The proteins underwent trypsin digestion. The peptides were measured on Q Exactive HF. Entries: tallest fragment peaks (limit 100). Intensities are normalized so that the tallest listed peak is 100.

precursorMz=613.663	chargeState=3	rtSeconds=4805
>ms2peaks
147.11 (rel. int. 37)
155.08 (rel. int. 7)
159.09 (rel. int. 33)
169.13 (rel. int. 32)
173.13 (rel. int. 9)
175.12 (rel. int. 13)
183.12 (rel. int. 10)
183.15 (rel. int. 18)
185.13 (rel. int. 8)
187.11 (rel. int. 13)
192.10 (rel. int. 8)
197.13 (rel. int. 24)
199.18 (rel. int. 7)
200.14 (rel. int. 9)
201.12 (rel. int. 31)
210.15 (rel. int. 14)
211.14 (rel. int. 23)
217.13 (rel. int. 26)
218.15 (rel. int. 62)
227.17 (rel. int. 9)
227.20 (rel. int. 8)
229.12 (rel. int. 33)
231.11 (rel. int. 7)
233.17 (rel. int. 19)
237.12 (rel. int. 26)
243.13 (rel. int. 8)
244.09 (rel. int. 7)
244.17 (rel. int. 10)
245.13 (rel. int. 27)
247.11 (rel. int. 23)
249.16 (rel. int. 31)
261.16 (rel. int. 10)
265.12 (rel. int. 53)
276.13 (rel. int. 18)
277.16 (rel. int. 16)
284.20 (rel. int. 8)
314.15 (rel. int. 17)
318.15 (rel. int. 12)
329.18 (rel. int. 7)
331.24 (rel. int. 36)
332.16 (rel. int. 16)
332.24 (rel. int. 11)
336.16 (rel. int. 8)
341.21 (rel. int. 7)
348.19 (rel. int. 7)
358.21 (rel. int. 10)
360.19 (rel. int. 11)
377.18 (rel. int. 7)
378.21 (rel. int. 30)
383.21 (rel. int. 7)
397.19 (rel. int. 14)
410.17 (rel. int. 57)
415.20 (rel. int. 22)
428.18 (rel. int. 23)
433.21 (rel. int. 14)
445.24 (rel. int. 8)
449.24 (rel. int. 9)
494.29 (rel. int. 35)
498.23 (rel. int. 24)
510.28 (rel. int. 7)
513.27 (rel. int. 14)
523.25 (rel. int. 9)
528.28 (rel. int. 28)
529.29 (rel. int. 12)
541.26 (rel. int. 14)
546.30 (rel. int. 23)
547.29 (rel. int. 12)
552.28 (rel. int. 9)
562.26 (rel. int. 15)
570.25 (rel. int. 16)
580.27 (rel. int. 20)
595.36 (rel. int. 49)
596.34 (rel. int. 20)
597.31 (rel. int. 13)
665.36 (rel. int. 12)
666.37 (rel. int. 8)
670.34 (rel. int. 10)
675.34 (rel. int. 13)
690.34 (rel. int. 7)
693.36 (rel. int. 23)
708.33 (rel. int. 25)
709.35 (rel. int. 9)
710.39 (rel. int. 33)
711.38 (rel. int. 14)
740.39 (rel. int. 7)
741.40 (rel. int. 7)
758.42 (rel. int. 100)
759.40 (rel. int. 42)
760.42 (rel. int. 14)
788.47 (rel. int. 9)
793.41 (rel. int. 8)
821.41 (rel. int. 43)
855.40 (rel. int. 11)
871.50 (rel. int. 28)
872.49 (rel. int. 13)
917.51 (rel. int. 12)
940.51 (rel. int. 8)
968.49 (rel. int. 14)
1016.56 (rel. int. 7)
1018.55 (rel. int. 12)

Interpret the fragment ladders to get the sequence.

Precursor neutral mass is 1837.967 Da (m/z 613.663, charge state 3+).

From the C-terminus, the y series, with water plus one proton (19.018) as its origin:
y1 147.11: +128.09 = K
y2 218.15: +71.04 = A
y3 331.24: +113.09 = L/I
y4 494.29: +163.05 = Y
y5 595.36: +101.07 = T
y6 758.42: +163.06 = Y
y7 871.50: +113.08 = L/I
y8 1018.55: +147.05 = F
Gap between the last y ion and the whole peptide (MH+): 820.42 = residues not identified by this step

b ions in order from the N-terminus, measured from a proton (1.007):
b2 211.14: +210.13 = a gap consistent with L/I + P
b3 358.21: +147.07 = F
b4 445.24: +87.03 = S
b5 546.30: +101.06 = T
b6 693.36: +147.06 = F
b7 821.41: +128.05 = Q
b8 968.49: +147.08 = F

Partial sequence: <210.13>FSTFQFLYTYLAK. Leu and Ile weigh the same, so both are written L.

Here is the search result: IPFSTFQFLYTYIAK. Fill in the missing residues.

Gap 210.13 -> IP (210.137)
Its calculated mass is 1837.965 Da, and the precursor gives 1837.967.

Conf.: secure, 99%
Marked peaks:
  758.42 y6
  218.15 y2
  410.17 int YTY-H2O
  595.36 y5
  821.41 b7
  147.11 y1
  331.24 y3
  494.29 y4
  201.12 y2-NH3
  378.21 int LYT
  528.28 b5-H2O
  871.50 y7
  708.33 int PFSTFQ
  211.14 b2
  428.18 int YTY
  693.36 b6
  546.30 b5
  183.15 a2
  968.49 b8
  433.21 int PFST
  675.34 b6-H2O
  318.15 int FST-H2O
  1018.55 y8
  358.21 b3
  552.28 int QFLY
  449.24 int TYIA
  445.24 b4
  336.16 int FST
  377.18 int TFQ
  740.39 y6-H2O
  348.19 int YIA